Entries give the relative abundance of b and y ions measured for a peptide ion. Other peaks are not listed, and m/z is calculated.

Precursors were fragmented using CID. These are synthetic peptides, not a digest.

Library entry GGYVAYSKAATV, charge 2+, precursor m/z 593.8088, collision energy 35
219.134=5.0 (y2)
278.114=3.0 (b3)
361.208=1.0 (y4)
377.182=6.0 (b4)
405.721=2.0 (y8^2+)
448.219=12.0 (b5)
449.227=3.0 (b9^2+)
455.256=1.0 (y9^2+)
489.303=6.0 (y5)
535.269=39.0 (b11^2+)
536.787=4.0 (y10^2+)
565.298=7.0 (y11^2+)
576.335=100.0 (y6)
611.282=6.0 (b6)
698.314=4.0 (b7)
739.398=15.0 (y7)
810.436=14.0 (y8)
826.409=3.0 (b8)
897.446=3.0 (b9)
909.504=2.0 (y9)
968.484=14.0 (b10)
1069.531=4.0 (b11)

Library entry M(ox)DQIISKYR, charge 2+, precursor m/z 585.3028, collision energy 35
263.070=3.0 (b2)
338.182=7.0 (y2)
391.128=11.0 (b3)
454.272=18.0 (y7^2+)
466.277=4.0 (y3)
504.212=10.0 (b4)
511.785=1.0 (y8^2+)
553.309=100.0 (y4)
617.296=3.0 (b5)
666.393=26.0 (y5)
779.477=12.0 (y6)
907.536=5.0 (y7)
995.487=2.0 (b8)
1022.563=1.0 (y8)

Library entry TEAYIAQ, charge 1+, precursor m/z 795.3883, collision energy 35
302.135=13.0 (b3)
331.198=11.0 (y3)
465.198=31.0 (b4)
494.261=10.0 (y4)
565.298=18.0 (y5)
578.282=86.0 (b5)
649.319=100.0 (b6)

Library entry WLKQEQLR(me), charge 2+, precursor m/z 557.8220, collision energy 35
189.135=12.0 (y1)
300.171=13.0 (b2)
302.219=5.0 (y2)
344.193=2.0 (y5^2+)
408.240=100.0 (y6^2+)
428.266=5.0 (b3)
430.277=16.0 (y3)
464.782=43.0 (y7^2+)
685.367=5.0 (b5)
687.378=88.0 (y5)
813.425=2.0 (b6)
815.473=64.0 (y6)
926.509=6.0 (b7)
928.557=5.0 (y7)

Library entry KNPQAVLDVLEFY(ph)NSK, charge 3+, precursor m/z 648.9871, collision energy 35
234.145=5.0 (y2)
234.632=4.0 (b4^2+)
243.145=4.0 (b2)
270.150=2.0 (b5^2+)
296.112=2.0 (y4^2+)
319.685=5.0 (b6^2+)
340.198=5.0 (b3)
348.188=24.0 (y3)
369.647=6.0 (y5^2+)
376.227=13.0 (b7^2+)
434.168=32.0 (y6^2+)
468.257=24.0 (b4)
483.274=61.0 (b9^2+)
490.710=52.0 (y7^2+)
540.244=100.0 (y8^2+)
591.217=66.0 (y4)
597.758=40.0 (y9^2+)
604.338=94.0 (b11^2+)
638.362=32.0 (b6)
677.872=56.0 (b12^2+)
703.834=8.0 (y11^2+)
738.286=82.0 (y5)
739.352=21.0 (y12^2+)
751.446=18.0 (b7)
799.387=62.0 (b13^2+)
803.382=4.0 (y13^2+)
851.908=28.0 (y14^2+)
856.408=26.0 (b14^2+)
866.473=56.0 (b8)
867.328=70.0 (y6)
899.924=71.0 (b15^2+)
908.930=15.0 (y15^2+)
965.541=49.0 (b9)
980.412=33.0 (y7)
1078.625=21.0 (b10)
1079.481=19.0 (y8)
1194.508=5.0 (y9)
1207.668=3.0 (b11)
1307.592=3.0 (y10)

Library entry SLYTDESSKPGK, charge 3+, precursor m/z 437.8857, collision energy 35
201.123=10.0 (b2)
364.187=1.0 (b3)
424.211=1.0 (y8^2+)
429.282=2.0 (y4)
474.735=9.0 (y9^2+)
556.267=100.0 (y10^2+)

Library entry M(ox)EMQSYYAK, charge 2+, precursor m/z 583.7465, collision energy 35
218.150=9.5 (y2)
277.085=27.0 (b2)
316.158=1.6 (y5^2+)
380.187=3.2 (y6^2+)
381.213=31.7 (y3)
408.126=42.8 (b3)
445.707=6.3 (y7^2+)
510.229=3.2 (y8^2+)
536.184=17.5 (b4)
544.277=22.2 (y4)
623.216=6.3 (b5)
631.309=57.1 (y5)
759.367=66.7 (y6)
786.280=7.9 (b6)
890.408=100.0 (y7)
949.343=9.5 (b7)
1019.450=7.9 (y8)
1020.380=14.3 (b8)

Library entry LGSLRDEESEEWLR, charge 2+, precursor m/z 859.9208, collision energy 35
258.145=5.3 (b3)
288.203=3.2 (y2)
371.229=4.2 (b4)
450.725=1.1 (b8^2+)
474.282=69.5 (y3)
527.330=23.2 (b5)
539.246=1.1 (y8^2+)
596.759=2.1 (y9^2+)
603.325=68.4 (y4)
623.283=4.2 (b11^2+)
642.357=54.7 (b6)
674.810=3.2 (y10^2+)
716.323=3.2 (b12^2+)
731.352=5.3 (y11^2+)
732.367=12.6 (y5)
771.400=34.7 (b7)
772.865=10.5 (b13^2+)
774.868=16.8 (y12^2+)
803.379=6.3 (y13^2+)
819.400=87.4 (y6)
900.442=64.2 (b8)
948.442=47.4 (y7)
987.474=5.3 (b9)
1077.485=58.9 (y8)
1116.517=46.3 (b10)
1192.512=52.6 (y9)
1245.559=100.0 (b11)
1431.639=23.2 (b12)
1544.723=30.5 (b13)

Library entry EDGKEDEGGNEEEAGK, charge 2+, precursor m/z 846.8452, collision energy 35
275.171=3.0 (y3)
404.214=12.0 (y4)
430.193=1.0 (b4)
533.257=2.0 (y5)
559.236=2.0 (b5)
662.299=9.0 (y6)
674.263=16.0 (b6)
696.300=1.0 (y13^2+)
709.763=2.0 (b13^2+)
724.810=100.0 (y14^2+)
773.792=5.0 (b15^2+)
776.342=8.0 (y7)
782.324=15.0 (y15^2+)
803.305=10.0 (b7)
833.364=5.0 (y8)
860.327=2.0 (b8)
890.385=42.0 (y9)
917.348=2.0 (b9)
1019.428=26.0 (y10)
1134.455=14.0 (y11)
1160.434=2.0 (b11)
1263.497=20.0 (y12)
1289.476=4.0 (b12)
1391.592=1.0 (y13)
1418.519=3.0 (b13)
1546.578=6.0 (b15)

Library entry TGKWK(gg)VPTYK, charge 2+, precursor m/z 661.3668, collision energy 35
287.171=7.0 (b3)
304.176=1.0 (y5^2+)
310.176=11.0 (y2)
358.198=2.0 (b5^2+)
411.224=5.0 (y3)
456.259=2.0 (b7^2+)
473.251=25.0 (b4)
506.782=2.0 (b8^2+)
508.277=100.0 (y4)
518.285=7.0 (y7^2+)
582.332=57.0 (y8^2+)
588.314=10.0 (b9^2+)
607.345=35.0 (y5)
610.843=19.0 (y9^2+)
715.389=21.0 (b5)
814.457=82.0 (b6)
849.483=44.0 (y6)
911.510=3.0 (b7)
1012.557=7.0 (b8)
1035.562=53.0 (y7)
1175.621=15.0 (b9)

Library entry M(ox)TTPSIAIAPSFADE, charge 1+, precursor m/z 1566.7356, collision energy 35
481.193=2.0 (y4)
534.223=3.0 (b5)
647.307=4.0 (b6)
665.278=74.0 (y6)
718.344=8.0 (b7)
736.315=88.0 (y7)
831.428=14.0 (b8)
849.399=20.0 (y8)
902.465=53.0 (b9)
920.436=37.0 (y9)
999.518=2.0 (b10)
1033.520=7.0 (y10)
1086.550=5.0 (b11)
1120.552=3.0 (y11)
1217.605=100.0 (y12)
1233.618=19.0 (b12)
1304.656=18.0 (b13)
1318.652=19.0 (y13)
1419.682=27.0 (b14)

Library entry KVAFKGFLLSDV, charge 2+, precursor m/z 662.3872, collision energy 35
228.171=1.0 (b2)
233.113=2.0 (y2)
299.208=3.0 (b3)
316.200=2.0 (b6^2+)
320.145=4.0 (y3)
389.734=1.0 (b7^2+)
433.229=3.0 (y4)
446.276=8.0 (b4)
502.818=11.0 (b9^2+)
546.313=23.0 (y5)
548.805=2.0 (y10^2+)
574.371=11.0 (b5)
598.340=4.0 (y11^2+)
603.848=100.0 (b11^2+)
631.393=10.0 (b6)
750.403=4.0 (y7)
778.461=10.0 (b7)
878.498=8.0 (y8)
891.545=13.0 (b8)
1004.629=20.0 (b9)
1025.567=6.0 (y9)
1091.661=4.0 (b10)
1096.604=31.0 (y10)
1195.672=17.0 (y11)
1206.688=2.0 (b11)

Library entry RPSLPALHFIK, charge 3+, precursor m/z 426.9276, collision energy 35
147.113=8.0 (y1)
254.161=7.0 (b2)
260.197=4.0 (y2)
272.666=28.0 (y4^2+)
276.169=19.0 (b5^2+)
311.687=8.0 (b6^2+)
329.208=18.0 (y5^2+)
341.193=17.0 (b3)
368.229=10.0 (b7^2+)
407.265=32.0 (y3)
413.253=100.0 (y7^2+)
436.759=23.0 (b8^2+)
454.277=98.0 (b4)
469.795=2.0 (y8^2+)
510.293=46.0 (b9^2+)
513.311=1.0 (y9^2+)
544.324=54.0 (y4)
561.837=7.0 (y10^2+)
566.835=37.0 (b10^2+)
622.367=51.0 (b6)
657.408=29.0 (y5)
728.445=21.0 (y6)
735.451=26.0 (b7)
825.498=14.0 (y7)